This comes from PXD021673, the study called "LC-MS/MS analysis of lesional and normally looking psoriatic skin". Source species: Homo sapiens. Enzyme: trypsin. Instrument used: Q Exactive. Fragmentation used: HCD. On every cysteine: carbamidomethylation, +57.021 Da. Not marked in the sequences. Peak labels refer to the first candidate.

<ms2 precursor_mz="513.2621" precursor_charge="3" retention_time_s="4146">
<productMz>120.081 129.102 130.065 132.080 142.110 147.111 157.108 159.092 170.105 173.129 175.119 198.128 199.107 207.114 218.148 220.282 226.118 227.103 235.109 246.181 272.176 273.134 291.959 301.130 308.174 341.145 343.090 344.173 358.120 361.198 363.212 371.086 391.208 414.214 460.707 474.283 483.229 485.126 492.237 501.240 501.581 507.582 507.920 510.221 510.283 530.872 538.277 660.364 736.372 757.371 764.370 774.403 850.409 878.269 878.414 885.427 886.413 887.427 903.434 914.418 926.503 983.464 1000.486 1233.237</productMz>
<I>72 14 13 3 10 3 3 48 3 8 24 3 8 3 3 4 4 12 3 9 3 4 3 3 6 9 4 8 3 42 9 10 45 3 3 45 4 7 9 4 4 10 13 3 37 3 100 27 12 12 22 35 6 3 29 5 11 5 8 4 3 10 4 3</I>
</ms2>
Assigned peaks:
- y1, 175.119
- y2, 361.198
- y3, 474.283
- y4, 660.364
- y5, 774.403
- b3, 391.208
- b4, 538.277
- b6, 764.370
- b7, 878.414
- y1-H2O, 157.108
- y2-NH3, 344.173
- y5-NH3, 757.371
- y6-H2O, 885.427
- y6-NH3, 886.413
- y7-NH3, 983.464
- y7-NH3++, 492.237
- a3, 363.212
- a4, 510.283
- a6, 736.372
- prec-NH3+++, 507.582
- PE-CO internal, 199.107
- SF-CO internal, 207.114
- PE internal, 227.103
- SF internal, 235.109
- NW-CO internal, 273.134
- NW internal, 301.130
- PEN internal, 341.145
- NWL internal, 414.214
- F immonium, 120.081
- W immonium, 159.092
- prec-NH3+++ isotope, 507.920
Proposed peptide: RSFFPENWLWR
Posterior probability: 0.99
Calculated monoisotopic mass: 1536.7626 Da
Matched intensity: 80%
Bond coverage: 7 of 10
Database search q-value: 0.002
Measured neutral mass: 1536.764 Da
Order not fixed by the main ion series: R1-F3, P5-E6